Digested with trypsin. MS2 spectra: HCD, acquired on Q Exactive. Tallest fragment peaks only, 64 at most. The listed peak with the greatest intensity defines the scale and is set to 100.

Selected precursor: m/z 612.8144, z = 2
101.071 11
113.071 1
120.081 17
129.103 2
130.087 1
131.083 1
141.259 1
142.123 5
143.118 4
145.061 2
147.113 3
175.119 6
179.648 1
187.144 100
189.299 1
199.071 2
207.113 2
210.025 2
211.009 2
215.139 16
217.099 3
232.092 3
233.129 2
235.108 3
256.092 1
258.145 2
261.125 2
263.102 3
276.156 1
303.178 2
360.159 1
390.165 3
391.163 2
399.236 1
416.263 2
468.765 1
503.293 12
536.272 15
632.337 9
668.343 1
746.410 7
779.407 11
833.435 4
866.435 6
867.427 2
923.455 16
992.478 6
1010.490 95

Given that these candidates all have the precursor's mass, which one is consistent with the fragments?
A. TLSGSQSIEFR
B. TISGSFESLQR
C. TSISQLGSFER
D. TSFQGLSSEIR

Option B: TISGSFESLQR.

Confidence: 99%
Ion assignments:
imm. Q: 101.071
imm. F: 120.081
internal SG: 145.061
y1: 175.119
a2: 187.144
internal SF-CO: 207.113
b2: 215.139
internal SF-H2O: 217.099
internal SGS: 232.092
internal SF: 235.108
internal ISG: 258.145
y2: 303.178
y3-NH3: 399.236
y3: 416.263
y4: 503.293
y5: 632.337
y6: 779.407
y7: 866.435
y8: 923.455
y9-H2O: 992.478
y9: 1010.490